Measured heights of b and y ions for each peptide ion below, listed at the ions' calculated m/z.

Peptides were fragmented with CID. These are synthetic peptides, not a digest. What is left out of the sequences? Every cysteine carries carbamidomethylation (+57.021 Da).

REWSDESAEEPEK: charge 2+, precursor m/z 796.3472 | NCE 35
* (276.155 3) y2
* (286.151 4) b2
* (373.208 48) y3
* (472.230 2) b3
* (502.251 15) y4
* (545.725 1) b9^2
* (559.262 1) b4
* (560.736 1) y10^2
* (610.247 1) b10^2
* (631.293 5) y5
* (658.773 3) b11^2
* (674.289 50) b5
* (702.330 4) y6
* (723.294 3) b12^2
* (789.362 7) y7
* (803.332 5) b6
* (890.364 8) b7
* (918.405 24) y8
* (961.401 10) b8
* (1033.432 1) y9
* (1090.444 60) b9
* (1219.486 100) b10
* (1306.543 2) y11
* (1316.539 2) b11
* (1445.582 15) b12

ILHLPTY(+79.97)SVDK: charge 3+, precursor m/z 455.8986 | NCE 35
* (147.113 6) y1
* (224.624 3) y4^2
* (227.175 12) b2
* (262.140 9) y2
* (287.689 4) b5^2
* (338.213 14) b6^2
* (346.139 5) y5^2
* (361.208 8) y3
* (364.234 35) b3
* (396.662 4) y6^2
* (445.189 70) y7^2
* (448.240 37) y4
* (477.318 19) b4
* (501.731 13) y8^2
* (503.244 6) b8^2
* (552.778 3) b9^2
* (570.260 23) y9^2
* (574.371 3) b5
* (610.292 17) b10^2
* (626.802 100) y10^2
* (675.419 7) b6
* (691.270 34) y5
* (792.318 8) y6
* (889.370 11) y7
* (918.448 3) b7
* (1002.454 3) y8
* (1005.481 3) b8

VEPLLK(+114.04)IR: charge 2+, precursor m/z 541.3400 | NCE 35
* (229.118 4) b2
* (288.203 2) y2
* (427.285 100) y6^2
* (530.341 3) y3
* (552.339 1) b5
* (643.425 3) y4
* (853.562 14) y6

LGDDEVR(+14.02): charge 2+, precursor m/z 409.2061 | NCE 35
* (171.113 27) b2
* (189.135 15) y1
* (286.140 20) b3
* (288.203 20) y2
* (324.153 7) y5^2
* (352.664 4) y6^2
* (401.167 66) b4
* (417.246 26) y3
* (530.209 4) b5
* (532.273 36) y4
* (629.278 8) b6
* (647.299 100) y5
* (704.321 96) y6

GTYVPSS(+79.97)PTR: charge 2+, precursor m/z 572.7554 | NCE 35
* (175.119 1) y1
* (322.140 14) b3
* (362.655 5) y6^2
* (373.219 3) y3
* (412.189 2) y7^2
* (421.208 44) b4
* (493.721 9) y8^2
* (518.261 2) b5
* (540.218 16) y4
* (544.245 6) y9^2
* (627.250 2) y5
* (724.303 100) y6
* (823.371 12) y7
* (970.392 1) b9

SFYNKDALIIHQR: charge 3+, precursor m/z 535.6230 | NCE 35
* (175.119 4) y1
* (220.622 13) y3^2
* (235.108 10) b2
* (277.164 20) y4^2
* (303.178 18) y2
* (333.706 14) y5^2
* (390.248 6) y6^2
* (398.171 2) b3
* (413.690 4) b7^2
* (425.767 26) y7^2
* (440.236 73) y3
* (470.232 8) b8^2
* (483.280 9) y8^2
* (512.214 8) b4
* (526.774 44) b9^2
* (547.327 4) y9^2
* (553.320 86) y4
* (583.316 2) b10^2
* (604.349 21) y10^2
* (640.309 3) b5
* (651.846 11) b11^2
* (666.405 33) y5
* (685.881 100) y11^2
* (715.875 3) b12^2
* (755.336 14) b6
* (759.415 3) y12^2
* (779.489 4) y6
* (826.373 16) b7
* (850.526 3) y7
* (939.457 40) b8
* (965.553 2) y8
* (1052.541 21) b9
* (1165.625 4) b10

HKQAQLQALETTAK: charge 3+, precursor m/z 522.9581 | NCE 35
* (197.614 3) b3^2
* (218.150 2) y2
* (266.161 6) b2
* (275.148 2) y5^2
* (297.161 6) b5^2
* (319.198 3) y3
* (331.690 5) y6^2
* (353.703 17) b6^2
* (367.208 3) y7^2
* (394.220 6) b3
* (417.733 22) b7^2
* (420.245 17) y4
* (431.237 4) y8^2
* (453.251 24) b8^2
* (465.257 5) b4
* (487.779 13) y9^2
* (509.793 7) b9^2
* (549.288 30) y5
* (551.809 2) y10^2
* (574.315 11) b10^2
* (587.327 2) y11^2
* (593.315 15) b5
* (624.838 4) b11^2
* (651.357 3) y12^2
* (662.372 60) y6
* (675.362 5) b12^2
* (706.399 14) b6
* (710.881 8) b13^2
* (715.404 16) y13^2
* (733.409 100) y7
* (834.458 3) b7
* (861.468 31) y8
* (905.495 2) b8
* (974.552 10) y9

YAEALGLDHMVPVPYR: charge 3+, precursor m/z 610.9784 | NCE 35
* (235.108 9) b2
* (316.182 15) y5^2
* (364.150 4) b3
* (435.187 17) b4
* (485.735 3) b9^2
* (499.766 2) y8^2
* (534.303 2) y4
* (548.271 10) b5
* (551.255 7) b10^2
* (557.279 4) y9^2
* (600.790 80) b11^2
* (631.356 100) y5
* (642.332 47) y11^2
* (649.316 2) b12^2
* (698.850 13) b13^2
* (718.377 1) b7
* (730.425 3) y6
* (734.392 26) y13^2
* (798.914 74) y14^2
* (834.432 12) y15^2
* (970.463 3) b9
* (1101.503 8) b10
* (1200.572 10) b11

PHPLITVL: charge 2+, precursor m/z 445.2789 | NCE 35
* (132.102 13) y1
* (231.170 33) y2
* (235.119 17) b2
* (330.197 11) b6^2
* (332.218 41) y3
* (379.732 91) b7^2
* (558.386 89) y5
* (655.439 11) y6
* (659.388 65) b6
* (758.456 100) b7

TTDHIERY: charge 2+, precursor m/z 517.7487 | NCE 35
* (182.081 5) y1
* (203.103 10) b2
* (318.130 3) b3
* (338.182 25) y2
* (359.188 94) y5^2
* (416.701 96) y6^2
* (427.212 63) b7^2
* (455.188 23) b4
* (467.225 100) y3
* (568.273 24) b5
* (580.309 70) y4
* (697.315 13) b6
* (717.368 38) y5
* (832.395 45) y6
* (853.416 4) b7
* (933.442 1) y7

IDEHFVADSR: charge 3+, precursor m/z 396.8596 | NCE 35
* (224.611 1) y4^2
* (229.118 6) b2
* (262.151 24) y2
* (321.648 1) b5^2
* (347.680 3) y6^2
* (371.182 3) b6^2
* (377.178 5) y3
* (416.209 4) y7^2
* (448.215 16) y4
* (464.214 18) b8^2
* (480.730 16) y8^2
* (495.220 4) b4
* (538.244 100) y9^2
* (547.283 4) y5
* (642.288 1) b5
* (694.352 2) y6
* (741.357 1) b6

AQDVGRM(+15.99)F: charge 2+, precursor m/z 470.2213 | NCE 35
* (166.086 15) y1
* (200.103 35) b2
* (313.122 5) y2
* (314.164 1) b6^2
* (315.130 28) b3
* (370.673 2) y6^2
* (387.682 24) b7^2
* (414.198 23) b4
* (434.703 9) y7^2
* (526.244 51) y4
* (625.313 29) y5
* (627.321 6) b6
* (740.340 100) y6
* (774.356 9) b7